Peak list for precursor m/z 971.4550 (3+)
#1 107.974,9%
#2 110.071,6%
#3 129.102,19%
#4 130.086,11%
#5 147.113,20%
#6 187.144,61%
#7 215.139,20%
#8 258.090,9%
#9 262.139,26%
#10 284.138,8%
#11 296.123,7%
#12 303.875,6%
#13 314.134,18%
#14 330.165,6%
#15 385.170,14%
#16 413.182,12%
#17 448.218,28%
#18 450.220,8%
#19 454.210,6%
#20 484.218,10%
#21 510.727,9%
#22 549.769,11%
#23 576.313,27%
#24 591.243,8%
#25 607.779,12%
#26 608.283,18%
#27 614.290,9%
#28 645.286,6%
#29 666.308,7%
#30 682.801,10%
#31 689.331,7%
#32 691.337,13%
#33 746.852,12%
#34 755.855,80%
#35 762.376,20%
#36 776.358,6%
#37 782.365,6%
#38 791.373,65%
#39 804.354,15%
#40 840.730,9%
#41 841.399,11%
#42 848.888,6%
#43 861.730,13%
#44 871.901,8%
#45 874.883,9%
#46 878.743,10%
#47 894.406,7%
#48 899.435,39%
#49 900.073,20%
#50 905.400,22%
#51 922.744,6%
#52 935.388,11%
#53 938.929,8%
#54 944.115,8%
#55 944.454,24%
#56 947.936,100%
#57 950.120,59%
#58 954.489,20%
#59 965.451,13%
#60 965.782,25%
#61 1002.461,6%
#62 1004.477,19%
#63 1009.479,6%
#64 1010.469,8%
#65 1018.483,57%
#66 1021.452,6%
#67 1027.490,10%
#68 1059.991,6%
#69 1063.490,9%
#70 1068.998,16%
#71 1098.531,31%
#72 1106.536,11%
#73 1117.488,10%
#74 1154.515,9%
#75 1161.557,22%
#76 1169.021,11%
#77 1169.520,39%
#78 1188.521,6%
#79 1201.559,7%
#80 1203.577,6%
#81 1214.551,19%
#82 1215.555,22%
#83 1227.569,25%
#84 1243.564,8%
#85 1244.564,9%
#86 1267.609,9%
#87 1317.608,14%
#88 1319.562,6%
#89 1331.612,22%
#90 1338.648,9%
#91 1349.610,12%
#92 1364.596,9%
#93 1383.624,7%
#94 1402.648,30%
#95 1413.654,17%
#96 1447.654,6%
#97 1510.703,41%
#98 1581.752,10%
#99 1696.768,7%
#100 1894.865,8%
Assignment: TIDNM(+15.99)GKEIPTDAPWEAQHADKWDK (confidence 99%)
Theoretical neutral mass: 2911.3447 Da | Matched intensity: 77% | Source protein: Amine oxidase [flavin-containing] A (MAOA, P21397) | Location: 130-154 | Neutral mass: 2911.343 Da | Order not fixed by the main ion series: T1-I2, N4-M5, G6-K7, P10-T11
Identified fragments: 947.936 y16++; 755.855 y12++; 791.373 y13++; 187.144 a2; 950.120 p-CH4SO+++; 1018.483 b9; 1510.703 y12; 899.435 y7; 1098.531 y9; 1402.648 b13; 448.218 y3; 576.313 y4; 262.139 y2; 965.782 p-NH3+++; 1227.569 y10; 1331.612 b12; 905.400 b8; 1161.557 y20++; 954.489 b9-CH4SO; 900.073 y23+++; 147.113 y1; 215.139 b2; 762.376 y6; 1004.477 y17++; 129.102 y1-H2O; 314.134 int. PTD; 1413.654 y11; 1068.998 y18++; 1317.608 b23-NH3++; 385.170 int. PTDA; 861.730 y22+++; 691.337 y5; 965.451 p-H2O+++; 746.852 y12-H2O++; 1349.610 y23++; 413.182 int. PWE; 130.086 y1-NH3; 549.769 y9++; 1169.021 b21++; 841.399 b8-CH4SO; 1581.752 y13; 484.218 int. APWE; 1027.490 y8; 1338.648 b13-CH4SO; 614.290 y10++; 1267.609 b12-CH4SO; 1010.469 y8-NH3; 450.220 y7++; 938.929 y16-H2O++; 591.243 b5; 1894.865 y16; 284.138 int. PW; 1383.624 b24++; 1696.768 y14; 296.123 int. PTD-H2O; 666.308 b12++; 1009.479 y8-H2O; 782.365 y13-H2O++; 1059.991 y18-H2O++; 330.165 b3; 110.071 H immonium; 776.358 b7; 848.888 y14++

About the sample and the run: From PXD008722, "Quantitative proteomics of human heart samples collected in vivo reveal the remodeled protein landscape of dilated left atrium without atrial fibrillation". The material is from Homo sapiens. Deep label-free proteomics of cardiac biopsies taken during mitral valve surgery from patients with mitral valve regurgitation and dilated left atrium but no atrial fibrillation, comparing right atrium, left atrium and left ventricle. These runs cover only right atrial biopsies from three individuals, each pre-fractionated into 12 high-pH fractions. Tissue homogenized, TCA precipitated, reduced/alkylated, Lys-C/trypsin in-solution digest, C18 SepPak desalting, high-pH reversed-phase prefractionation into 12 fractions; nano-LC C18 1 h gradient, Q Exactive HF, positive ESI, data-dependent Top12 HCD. Conditions of this sample: material: right atrium biopsy; clinical group: mitral valve regurgitation; fraction: 2. The digestion used trypsin. MS2 fragmentation method: HCD.